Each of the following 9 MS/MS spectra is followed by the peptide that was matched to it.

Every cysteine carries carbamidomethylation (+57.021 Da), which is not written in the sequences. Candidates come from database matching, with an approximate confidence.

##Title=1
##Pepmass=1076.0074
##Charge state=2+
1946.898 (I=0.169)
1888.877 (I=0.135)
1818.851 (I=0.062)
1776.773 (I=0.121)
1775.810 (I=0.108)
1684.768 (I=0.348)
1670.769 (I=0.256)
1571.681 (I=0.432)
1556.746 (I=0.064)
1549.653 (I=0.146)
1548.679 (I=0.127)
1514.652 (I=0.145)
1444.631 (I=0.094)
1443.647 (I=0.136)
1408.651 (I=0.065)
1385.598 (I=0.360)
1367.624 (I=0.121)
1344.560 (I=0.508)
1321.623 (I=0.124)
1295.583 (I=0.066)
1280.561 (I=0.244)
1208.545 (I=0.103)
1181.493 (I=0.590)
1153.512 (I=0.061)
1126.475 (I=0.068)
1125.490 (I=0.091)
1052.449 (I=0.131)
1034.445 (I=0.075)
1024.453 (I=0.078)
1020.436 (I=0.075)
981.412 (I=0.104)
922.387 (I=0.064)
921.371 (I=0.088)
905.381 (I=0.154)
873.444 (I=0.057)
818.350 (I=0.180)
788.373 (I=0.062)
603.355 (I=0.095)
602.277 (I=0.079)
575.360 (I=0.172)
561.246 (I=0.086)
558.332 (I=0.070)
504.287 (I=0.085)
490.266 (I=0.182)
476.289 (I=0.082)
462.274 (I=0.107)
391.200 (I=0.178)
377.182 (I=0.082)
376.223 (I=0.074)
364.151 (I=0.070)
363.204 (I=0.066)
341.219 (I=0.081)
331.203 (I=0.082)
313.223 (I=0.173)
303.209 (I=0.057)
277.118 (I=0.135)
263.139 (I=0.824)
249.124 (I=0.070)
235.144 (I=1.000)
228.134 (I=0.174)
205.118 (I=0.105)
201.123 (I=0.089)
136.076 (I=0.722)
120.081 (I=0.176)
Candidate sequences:
1. YVLGGIYPYHGFTDSFEVS 90%
What each peak is:
205.12  y(2)+
1125.49  y(10)+
1385.60  y(12)+
1548.68  y(13)+
1775.81  y(16)+
1888.88  y(17)+
263.14  b(2)+
376.22  b(3)+
490.27  b(5)+
603.36  b(6)+
1670.77  b(15)+
1946.90  b(17)+
235.14  a(2)+
462.27  a(5)+
228.13  internal LGG
249.12  internal FT
277.12  internal FE
341.22  internal LGGI
364.15  internal FTD
391.20  internal GGIY
561.25  internal YPYH
602.28  internal PYHGF
120.08  imm. F
136.08  imm. Y

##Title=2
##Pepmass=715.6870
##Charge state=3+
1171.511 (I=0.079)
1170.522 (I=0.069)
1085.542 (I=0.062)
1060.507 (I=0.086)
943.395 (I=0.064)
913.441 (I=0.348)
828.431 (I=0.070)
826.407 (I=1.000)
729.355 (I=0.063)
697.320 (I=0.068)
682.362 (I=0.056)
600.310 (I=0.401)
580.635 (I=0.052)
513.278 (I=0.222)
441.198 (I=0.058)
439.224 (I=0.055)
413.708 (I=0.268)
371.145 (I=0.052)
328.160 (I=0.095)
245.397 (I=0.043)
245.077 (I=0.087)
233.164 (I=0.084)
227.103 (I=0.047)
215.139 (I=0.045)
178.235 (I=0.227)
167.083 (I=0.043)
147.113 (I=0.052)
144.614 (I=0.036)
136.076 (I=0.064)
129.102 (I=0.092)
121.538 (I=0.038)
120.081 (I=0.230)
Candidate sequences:
1. EDITKLEQQFSPESPGSPR 90%
What each peak is:
513.28  y(5)+
600.31  y(6)+
729.36  y(7)+
826.41  y(8)+
413.71  y(8)++
913.44  y(9)+
1060.51  y(10)+
245.08  b(2)+
1085.54  b(9)+
441.20  b(4)-H2O+
215.14  internal IT
227.10  internal PE
120.08  imm. F

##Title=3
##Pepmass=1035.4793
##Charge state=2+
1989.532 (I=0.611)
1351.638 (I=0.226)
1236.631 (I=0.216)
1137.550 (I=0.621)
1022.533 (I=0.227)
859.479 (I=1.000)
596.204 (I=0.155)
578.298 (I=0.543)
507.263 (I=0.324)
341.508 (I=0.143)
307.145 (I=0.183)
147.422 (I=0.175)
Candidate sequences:
1. ITSECQDVDYPAIASICK 90%
What each peak is:
307.15  y(2)+
507.26  y(4)+
578.30  y(5)+
859.48  y(8)+
1022.53  y(9)+
1137.55  y(10)+
1236.63  y(11)+
1351.64  y(12)+

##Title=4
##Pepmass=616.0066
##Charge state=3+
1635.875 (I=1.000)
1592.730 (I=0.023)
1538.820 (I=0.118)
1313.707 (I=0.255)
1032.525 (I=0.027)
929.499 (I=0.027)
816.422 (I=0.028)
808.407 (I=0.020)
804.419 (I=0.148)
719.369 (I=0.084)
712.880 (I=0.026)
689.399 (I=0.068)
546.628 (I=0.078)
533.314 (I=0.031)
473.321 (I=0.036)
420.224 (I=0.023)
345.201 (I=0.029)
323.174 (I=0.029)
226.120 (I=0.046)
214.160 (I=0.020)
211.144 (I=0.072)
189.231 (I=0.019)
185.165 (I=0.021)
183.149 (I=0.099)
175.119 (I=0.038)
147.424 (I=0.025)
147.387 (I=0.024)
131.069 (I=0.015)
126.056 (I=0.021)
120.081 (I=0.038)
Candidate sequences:
1. LPPPQPLADIDSEVAKR 99%
What each peak is:
175.12  y(1)+
473.32  y(4)+
689.40  y(6)+
345.20  y(6)++
804.42  y(7)+
1032.53  y(9)+
1313.71  y(12)+
1538.82  y(14)+
1635.88  y(15)+
211.14  b(2)+
533.31  b(5)+
929.50  b(9)+
712.88  y(13)-NH3++
183.15  a(2)+
226.12  internal PQ
323.17  internal PPQ
420.22  internal PPPQ

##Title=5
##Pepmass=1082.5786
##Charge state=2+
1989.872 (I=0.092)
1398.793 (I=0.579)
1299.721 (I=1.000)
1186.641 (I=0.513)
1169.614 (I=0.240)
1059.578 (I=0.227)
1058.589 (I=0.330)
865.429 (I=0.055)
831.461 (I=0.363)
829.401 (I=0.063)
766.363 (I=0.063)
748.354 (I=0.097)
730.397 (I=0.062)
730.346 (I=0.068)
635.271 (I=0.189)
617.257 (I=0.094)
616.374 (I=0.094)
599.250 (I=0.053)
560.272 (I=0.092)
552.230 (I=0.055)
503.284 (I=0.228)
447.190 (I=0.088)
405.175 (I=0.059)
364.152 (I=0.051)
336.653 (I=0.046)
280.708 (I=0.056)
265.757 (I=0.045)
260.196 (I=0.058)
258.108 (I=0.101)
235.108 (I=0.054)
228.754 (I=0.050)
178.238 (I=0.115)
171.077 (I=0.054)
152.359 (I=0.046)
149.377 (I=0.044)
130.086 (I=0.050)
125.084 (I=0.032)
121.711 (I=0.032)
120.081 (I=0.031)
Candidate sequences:
1. STSFETLVIQNITNINELK 99%
What each peak is:
260.20  y(2)+
503.28  y(4)+
616.37  y(5)+
730.40  y(6)+
831.46  y(7)+
1058.59  y(9)+
1186.64  y(10)+
1299.72  y(11)+
1398.79  y(12)+
552.23  b(5)+
766.36  b(7)+
865.43  b(8)+
130.09  y(1)-NH3+
1169.61  y(10)-NH3+
171.08  b(2)-H2O+
258.11  b(3)-H2O+
405.18  b(4)-H2O+
635.27  b(6)-H2O+
748.35  b(7)-H2O+
235.11  internal SF
364.15  internal SFE
120.08  imm. F

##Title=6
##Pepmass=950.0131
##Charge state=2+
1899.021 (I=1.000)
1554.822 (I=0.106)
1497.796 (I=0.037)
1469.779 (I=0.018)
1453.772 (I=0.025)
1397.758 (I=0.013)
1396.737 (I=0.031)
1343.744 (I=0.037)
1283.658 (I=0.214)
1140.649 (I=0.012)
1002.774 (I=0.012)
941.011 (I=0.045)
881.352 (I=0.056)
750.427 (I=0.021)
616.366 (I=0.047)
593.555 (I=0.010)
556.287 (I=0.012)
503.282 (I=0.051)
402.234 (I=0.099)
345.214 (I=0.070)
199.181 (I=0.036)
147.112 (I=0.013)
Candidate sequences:
1. ANVDRPSITTIDLTGPTK 90%
What each peak is:
147.11  y(1)+
345.21  y(3)+
402.23  y(4)+
503.28  y(5)+
616.37  y(6)+
1343.74  y(13)+
750.43  y(14)++
556.29  b(5)+
1283.66  b(12)+
1396.74  b(13)+
1497.80  b(14)+
1554.82  b(15)+
941.01  prec-H2O++
1899.02  prec+

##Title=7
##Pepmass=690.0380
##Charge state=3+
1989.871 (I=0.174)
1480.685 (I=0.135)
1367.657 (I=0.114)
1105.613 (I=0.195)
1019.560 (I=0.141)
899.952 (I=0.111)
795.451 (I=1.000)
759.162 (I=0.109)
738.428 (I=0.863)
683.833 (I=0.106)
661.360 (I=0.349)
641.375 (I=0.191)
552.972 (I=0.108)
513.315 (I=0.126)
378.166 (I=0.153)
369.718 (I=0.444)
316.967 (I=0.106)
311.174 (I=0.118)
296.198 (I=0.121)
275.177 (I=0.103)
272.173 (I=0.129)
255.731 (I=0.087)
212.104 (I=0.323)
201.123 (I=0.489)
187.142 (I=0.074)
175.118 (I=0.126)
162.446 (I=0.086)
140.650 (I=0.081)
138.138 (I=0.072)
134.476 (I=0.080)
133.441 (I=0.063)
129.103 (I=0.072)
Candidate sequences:
1. ITVFQTCLPNVGPGALQPR 90%
What each peak is:
175.12  y(1)+
272.17  y(2)+
513.32  y(4)+
641.38  y(6)+
738.43  y(7)+
369.72  y(7)++
795.45  y(8)+
1105.61  y(11)+
296.20  b(3)-H2O+
187.14  a(2)+
201.12  internal TV
212.10  internal PN
311.17  internal PNV

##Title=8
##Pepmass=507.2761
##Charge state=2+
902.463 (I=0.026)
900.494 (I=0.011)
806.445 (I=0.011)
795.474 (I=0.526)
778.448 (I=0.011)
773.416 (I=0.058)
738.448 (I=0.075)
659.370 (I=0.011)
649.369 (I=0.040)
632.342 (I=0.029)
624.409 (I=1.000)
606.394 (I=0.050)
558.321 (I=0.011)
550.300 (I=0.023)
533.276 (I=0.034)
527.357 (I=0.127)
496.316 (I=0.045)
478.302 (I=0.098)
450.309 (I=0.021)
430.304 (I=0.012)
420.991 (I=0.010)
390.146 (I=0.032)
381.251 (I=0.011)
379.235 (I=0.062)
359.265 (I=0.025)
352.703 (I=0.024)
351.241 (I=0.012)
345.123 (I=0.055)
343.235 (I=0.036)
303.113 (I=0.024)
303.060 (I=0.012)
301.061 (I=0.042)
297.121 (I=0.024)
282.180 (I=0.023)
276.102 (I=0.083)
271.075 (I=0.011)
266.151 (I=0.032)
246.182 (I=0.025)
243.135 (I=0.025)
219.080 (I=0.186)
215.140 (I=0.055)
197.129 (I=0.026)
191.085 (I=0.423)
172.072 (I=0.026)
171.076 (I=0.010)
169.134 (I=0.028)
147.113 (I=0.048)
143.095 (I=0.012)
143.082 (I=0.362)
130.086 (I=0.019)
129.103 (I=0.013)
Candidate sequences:
1. SMGNPPALVK 99%
What each peak is:
147.11  y(1)+
246.18  y(2)+
359.27  y(3)+
430.30  y(4)+
527.36  y(5)+
624.41  y(6)+
738.45  y(7)+
795.47  y(8)+
219.08  b(2)+
276.10  b(3)+
390.15  b(4)+
129.10  y(1)-H2O+
130.09  y(1)-NH3+
778.45  y(8)-NH3+
191.09  a(2)+
172.07  internal GN
266.15  internal PPA
282.18  internal PAL
303.11  internal MGN
379.24  internal PPAL
381.25  internal PALV
478.30  internal PPALV

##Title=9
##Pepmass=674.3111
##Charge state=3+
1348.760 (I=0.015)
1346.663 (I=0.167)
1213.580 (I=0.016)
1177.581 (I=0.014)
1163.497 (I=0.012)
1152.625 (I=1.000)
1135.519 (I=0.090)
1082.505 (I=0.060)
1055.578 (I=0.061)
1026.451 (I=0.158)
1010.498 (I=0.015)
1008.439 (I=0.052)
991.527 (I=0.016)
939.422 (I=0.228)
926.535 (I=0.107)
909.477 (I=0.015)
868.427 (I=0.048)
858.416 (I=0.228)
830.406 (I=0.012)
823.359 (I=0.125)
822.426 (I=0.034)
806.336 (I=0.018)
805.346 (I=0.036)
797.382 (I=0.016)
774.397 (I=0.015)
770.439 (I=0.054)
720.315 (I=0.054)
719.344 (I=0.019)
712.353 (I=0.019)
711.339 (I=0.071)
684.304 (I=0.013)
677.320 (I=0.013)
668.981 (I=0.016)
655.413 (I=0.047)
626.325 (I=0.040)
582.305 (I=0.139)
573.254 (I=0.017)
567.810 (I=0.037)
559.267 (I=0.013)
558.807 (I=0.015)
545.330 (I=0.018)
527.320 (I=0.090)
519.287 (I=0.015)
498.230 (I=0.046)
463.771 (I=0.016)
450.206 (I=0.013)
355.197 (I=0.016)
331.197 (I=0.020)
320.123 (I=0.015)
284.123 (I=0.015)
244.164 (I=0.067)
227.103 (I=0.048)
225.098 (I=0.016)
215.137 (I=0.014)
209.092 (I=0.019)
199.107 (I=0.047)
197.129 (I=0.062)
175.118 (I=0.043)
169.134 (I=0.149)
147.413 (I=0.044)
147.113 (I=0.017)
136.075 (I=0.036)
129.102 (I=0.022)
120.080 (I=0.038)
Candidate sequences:
1. VEREYFDSHFEPFYR 99%
What each peak is:
175.12  y(1)+
582.31  y(4)+
711.34  y(5)+
858.42  y(6)+
1082.51  y(8)+
677.32  b(5)+
939.42  b(7)+
1026.45  b(8)+
1163.50  b(9)+
720.32  b(11)++
1008.44  b(8)-H2O+
573.25  b(9)-H2O++
1135.52  a(9)+
120.08  imm. F
136.08  imm. Y

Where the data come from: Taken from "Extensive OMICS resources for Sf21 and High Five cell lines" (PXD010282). Organisms in this study: Spodoptera frugiperda and Trichoplusia ni. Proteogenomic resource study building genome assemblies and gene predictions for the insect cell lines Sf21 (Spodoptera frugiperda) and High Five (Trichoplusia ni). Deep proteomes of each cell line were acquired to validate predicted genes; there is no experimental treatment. Proteolysis: trypsin. The software merged each recognised isotope cluster into one peak at charge 1.